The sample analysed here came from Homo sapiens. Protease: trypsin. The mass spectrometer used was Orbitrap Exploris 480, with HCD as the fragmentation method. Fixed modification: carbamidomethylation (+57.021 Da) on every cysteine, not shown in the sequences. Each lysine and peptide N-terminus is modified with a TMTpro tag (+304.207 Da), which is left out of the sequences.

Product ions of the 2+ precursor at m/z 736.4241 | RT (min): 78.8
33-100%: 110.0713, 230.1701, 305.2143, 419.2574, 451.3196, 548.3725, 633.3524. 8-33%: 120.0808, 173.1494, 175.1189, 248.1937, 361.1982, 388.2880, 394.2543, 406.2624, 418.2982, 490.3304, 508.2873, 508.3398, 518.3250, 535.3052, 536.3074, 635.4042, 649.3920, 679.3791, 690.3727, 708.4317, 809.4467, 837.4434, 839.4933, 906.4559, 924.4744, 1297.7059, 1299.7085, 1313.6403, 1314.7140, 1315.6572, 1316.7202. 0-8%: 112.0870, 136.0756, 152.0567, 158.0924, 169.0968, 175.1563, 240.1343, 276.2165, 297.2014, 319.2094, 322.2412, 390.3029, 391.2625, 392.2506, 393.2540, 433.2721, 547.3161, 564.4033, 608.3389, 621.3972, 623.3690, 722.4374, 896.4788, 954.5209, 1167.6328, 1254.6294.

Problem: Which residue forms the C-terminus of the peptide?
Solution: Lysine (K).

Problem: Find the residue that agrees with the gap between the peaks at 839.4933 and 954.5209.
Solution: Difference 115.0276, in line with aspartate (D) (residue mass 115.0269).

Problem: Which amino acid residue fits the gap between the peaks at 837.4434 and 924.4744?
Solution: Peak-to-peak difference 87.0310; matches serine (S), residue mass 87.0320.

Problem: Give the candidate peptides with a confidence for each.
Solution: NVDGFSPK (confidence 99%)

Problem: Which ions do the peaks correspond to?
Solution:
548.3725,y(2)
305.2143,tag ion
419.2574,b(1)
451.3196,y(1)
633.3524,b(3)
635.4042,y(3)
837.4434,b(5)
809.4467,a(5)
839.4933,y(5)
924.4744,b(6)
690.3727,b(4)
518.3250,b(2)
490.3304,a(2)
906.4559,b(6)-H2O
120.0808,F immonium
896.4788,a(6)
954.5209,y(6)
391.2625,a(1)

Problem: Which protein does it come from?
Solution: CCA tRNA nucleotidyltransferase 1, mitochondrial (TRNT1, Q96Q11), residues 284 to 291.

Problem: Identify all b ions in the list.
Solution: b1, b2, b3, b4, b5 and b6.

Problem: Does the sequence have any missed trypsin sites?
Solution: There are none.